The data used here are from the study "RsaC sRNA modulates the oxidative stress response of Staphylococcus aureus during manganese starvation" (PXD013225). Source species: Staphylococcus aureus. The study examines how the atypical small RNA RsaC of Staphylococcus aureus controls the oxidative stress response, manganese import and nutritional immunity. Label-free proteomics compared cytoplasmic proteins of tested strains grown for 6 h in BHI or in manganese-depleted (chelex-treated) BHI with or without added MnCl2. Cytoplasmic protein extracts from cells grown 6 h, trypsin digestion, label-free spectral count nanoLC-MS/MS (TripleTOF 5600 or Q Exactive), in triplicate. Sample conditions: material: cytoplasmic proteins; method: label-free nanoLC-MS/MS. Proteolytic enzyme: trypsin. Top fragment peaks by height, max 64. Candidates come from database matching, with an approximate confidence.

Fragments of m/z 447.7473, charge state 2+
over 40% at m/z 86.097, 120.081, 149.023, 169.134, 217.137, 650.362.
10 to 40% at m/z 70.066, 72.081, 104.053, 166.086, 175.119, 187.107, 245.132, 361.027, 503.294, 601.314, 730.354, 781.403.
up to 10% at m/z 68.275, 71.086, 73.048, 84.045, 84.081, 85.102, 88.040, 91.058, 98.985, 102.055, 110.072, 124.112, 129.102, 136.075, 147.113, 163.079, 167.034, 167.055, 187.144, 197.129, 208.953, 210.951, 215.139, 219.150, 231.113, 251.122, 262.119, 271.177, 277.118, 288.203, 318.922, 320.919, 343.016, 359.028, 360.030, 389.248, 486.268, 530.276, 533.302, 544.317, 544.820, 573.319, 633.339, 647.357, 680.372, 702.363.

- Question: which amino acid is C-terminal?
  Arginine, i.e. R.

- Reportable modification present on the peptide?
  Modifications to report: none.

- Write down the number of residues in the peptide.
  It has 7 residues.

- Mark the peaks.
  y(1) +R 175.119 | y(2) +L 288.203 | y(3) +T 389.248 | y(4) +N 503.294 | y(5) +F 650.362 | y(6) +M 781.403 | b(2) +LM 245.132 | y(2)-17 271.177 | y(4)-17 486.268 | y(5)-17 633.339 | b(6)-18 702.363 | a(2) 217.137 | int. TL-28 187.144 | int. TL-18 197.129 | int. TL 215.139 | int. FN 262.119 | immonium L/I 86.097 | immonium M 104.053 | immonium F 120.081

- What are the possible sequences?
  - LMFNTLR: 99%

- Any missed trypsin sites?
  There are none.

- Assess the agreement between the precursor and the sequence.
  Using the theoretical m/z of 447.7469, one obtains an error of +0.8 ppm.